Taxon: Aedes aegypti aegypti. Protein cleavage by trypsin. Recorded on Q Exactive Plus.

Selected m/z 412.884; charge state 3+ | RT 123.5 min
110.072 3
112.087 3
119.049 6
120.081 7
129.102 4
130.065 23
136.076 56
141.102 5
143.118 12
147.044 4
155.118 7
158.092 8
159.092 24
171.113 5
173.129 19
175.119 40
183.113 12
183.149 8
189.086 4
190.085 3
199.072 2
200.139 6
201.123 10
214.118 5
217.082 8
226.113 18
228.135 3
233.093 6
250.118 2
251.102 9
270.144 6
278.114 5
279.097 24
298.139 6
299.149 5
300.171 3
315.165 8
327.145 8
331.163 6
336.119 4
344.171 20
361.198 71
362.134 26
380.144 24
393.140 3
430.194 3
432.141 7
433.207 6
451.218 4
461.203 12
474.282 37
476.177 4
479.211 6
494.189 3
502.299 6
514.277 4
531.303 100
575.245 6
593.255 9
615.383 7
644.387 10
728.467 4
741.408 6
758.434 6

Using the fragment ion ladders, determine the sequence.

Converting the precursor at m/z 412.884 (3+) to neutral mass gives 1235.630 Da.

y series from the C-terminal end, starting value H2O + H+ (19.018):
y1 175.119: +156.101 = R
y2 361.198: +186.079 = W
y3 474.282: +113.084 = L/I
y4 531.303: +57.021 = G
y5 644.387: +113.084 = L/I
y6 758.434: +114.047 = N
Step from the last y ion to MH+: 478.20 = an unassigned stretch

From a start of one proton (1.007), the b ions read from the N-terminal end:
b2 279.097: +278.090 = a gap that could be D + Y, or F + M, or M + M(+15.99)
b3 380.144: +101.047 = T
b4 479.211: +99.067 = V
b5 593.255: +114.044 = N

So far the sequence reads <gap 278.090>TVNLGLWR, with masses in place of the unread parts. Each L may be isoleucine.

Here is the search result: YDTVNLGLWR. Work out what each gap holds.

- YD: calculated 278.090, observed 278.090
Whole peptide: calculated 1235.630 Da, measured 1235.630.

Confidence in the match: 0.99
What each peak is:
175.119 y(1)
361.198 y(2)
474.282 y(3)
531.303 y(4)
644.387 y(5)
758.434 y(6)
279.097 b(2)
380.144 b(3)
479.211 b(4)
593.255 b(5)
158.092 y(1)-NH3
344.171 y(2)-NH3
514.277 y(4)-NH3
741.408 y(6)-NH3
362.134 b(3)-H2O
461.203 b(4)-H2O
575.245 b(5)-H2O
251.102 a(2)
451.218 a(4)
143.118 int(LG-CO)
171.113 int(LG)
173.129 int(TV-CO)
183.113 int(TV-H2O)
189.086 int(DT-CO)
199.072 int(DT-H2O)
200.139 int(NL-CO)
201.123 int(TV)
214.118 int(VN)
217.082 int(DT)
228.135 int(NL)
300.171 int(LW)
315.165 int(TVN)
430.194 int(DTVN)
112.087 R-NH3 immonium
136.076 Y immonium
159.092 W immonium